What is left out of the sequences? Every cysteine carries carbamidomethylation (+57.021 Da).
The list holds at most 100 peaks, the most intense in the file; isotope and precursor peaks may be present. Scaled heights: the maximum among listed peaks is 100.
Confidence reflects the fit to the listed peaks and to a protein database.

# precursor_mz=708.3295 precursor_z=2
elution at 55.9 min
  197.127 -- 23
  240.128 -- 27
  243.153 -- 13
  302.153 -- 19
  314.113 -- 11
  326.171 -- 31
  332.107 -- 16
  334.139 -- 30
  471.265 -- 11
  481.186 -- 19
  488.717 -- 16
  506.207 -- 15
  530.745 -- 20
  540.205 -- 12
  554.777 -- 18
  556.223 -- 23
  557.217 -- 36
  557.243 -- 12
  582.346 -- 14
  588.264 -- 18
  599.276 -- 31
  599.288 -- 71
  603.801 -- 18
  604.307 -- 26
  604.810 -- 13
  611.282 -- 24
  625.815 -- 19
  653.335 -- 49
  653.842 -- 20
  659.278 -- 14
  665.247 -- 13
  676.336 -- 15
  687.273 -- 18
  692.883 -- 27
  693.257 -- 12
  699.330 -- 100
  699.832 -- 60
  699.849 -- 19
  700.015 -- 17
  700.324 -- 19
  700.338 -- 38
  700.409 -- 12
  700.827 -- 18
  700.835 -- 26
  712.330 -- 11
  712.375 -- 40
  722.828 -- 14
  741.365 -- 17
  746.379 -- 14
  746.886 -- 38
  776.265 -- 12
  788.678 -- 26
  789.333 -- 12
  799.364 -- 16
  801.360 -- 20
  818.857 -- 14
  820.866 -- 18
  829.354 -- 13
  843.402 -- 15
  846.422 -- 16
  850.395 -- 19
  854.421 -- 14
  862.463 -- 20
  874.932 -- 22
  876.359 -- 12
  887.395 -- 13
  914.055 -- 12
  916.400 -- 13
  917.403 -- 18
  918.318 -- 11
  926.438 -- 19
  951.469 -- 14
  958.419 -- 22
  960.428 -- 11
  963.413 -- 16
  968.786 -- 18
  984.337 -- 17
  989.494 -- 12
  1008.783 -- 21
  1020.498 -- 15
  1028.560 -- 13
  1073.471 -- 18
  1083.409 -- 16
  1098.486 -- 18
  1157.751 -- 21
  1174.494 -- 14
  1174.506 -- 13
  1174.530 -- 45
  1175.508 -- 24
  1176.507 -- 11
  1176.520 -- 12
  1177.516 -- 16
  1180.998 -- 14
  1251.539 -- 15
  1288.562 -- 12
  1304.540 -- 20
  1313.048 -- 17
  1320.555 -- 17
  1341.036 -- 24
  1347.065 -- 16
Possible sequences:
  QITDDMLSMFSK - 99%
Modified residues: none
Error: -2.0 ppm
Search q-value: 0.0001
Protein match: Glutamine synthetase (NEF87_001499, A0ABY6HRL2)
Organism: Candidatus Lokiarchaeum
Observed mass: 1414.644 Da
Residues whose order the peaks leave open: Q1-I2, S8-K12
Labelled peaks:
b3-17 326.171
internal TDD 332.107
b5-17 556.223
y5 599.288
b6-17 687.273
p-18^2+ 699.330
p-18^2+ M+1 699.832
y6 712.375
b7-18 799.364
y7 843.402
b8-17 887.395
y8 958.419
y9 1073.471
y10 1174.506
b11-18 1251.539

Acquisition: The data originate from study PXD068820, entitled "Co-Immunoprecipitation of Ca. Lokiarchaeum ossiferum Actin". The sample material stems from Candidatus Lokiarchaeum ossiferum. Sample conditions: material: formaldehyde-crosslinked cell lysate; treatment: anti-Lokiactin antibody pull-down; extract: immunoprecipitation, on-bead digest. The protease here was trypsin. The instrument in this experiment was timsTOF HT.